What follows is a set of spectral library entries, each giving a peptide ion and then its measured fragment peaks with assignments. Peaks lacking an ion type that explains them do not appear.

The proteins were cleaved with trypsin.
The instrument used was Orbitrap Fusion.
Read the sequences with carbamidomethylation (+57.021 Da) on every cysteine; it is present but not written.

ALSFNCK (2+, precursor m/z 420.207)
120.081 5 imm(F)
129.102 6 y1-H2O
130.086 3 y1-NH3
133.043 3 imm(C(cam))
147.113 4 y1
157.133 100 a2
185.128 17 b2
201.123 2 internal LS
207.113 17 internal SF-CO
235.108 10 internal SF
247.086 4 internal NC-CO
262.119 4 internal FN
275.081 10 internal NC
289.133 7 y2-H2O
290.117 4 y2-NH3
307.143 51 y2
331.140 2 internal SFN-H2O
349.150 9 internal SFN
404.159 15 y3-NH3
422.148 2 internal FNC
509.180 4 internal SFNC
551.228 3 y4-NH3
568.255 16 y4
638.261 6 y5-NH3
655.287 57 y5
768.371 2 y6
Confidence: secure

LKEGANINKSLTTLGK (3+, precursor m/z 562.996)
129.102 100 y1-H2O
130.086 5 y1-NH3
147.113 11 y1
159.113 8 y3++
186.124 5 y2-H2O
204.134 19 y2
242.186 8 b2
243.145 4 internal NK
317.217 6 y3
371.229 6 b3
418.265 6 y4
519.314 10 y5
525.301 6 y15+++
525.637 7 y15+++ isotope
594.848 4 y11++
613.329 7 b6
632.399 7 y6
658.879 10 y13++
714.395 11 y14-H2O++
714.896 12 y14-H2O++ isotope
719.428 18 y7
723.405 24 y14++
787.450 9 y15++
847.522 6 y8
961.569 10 y9
Confidence: secure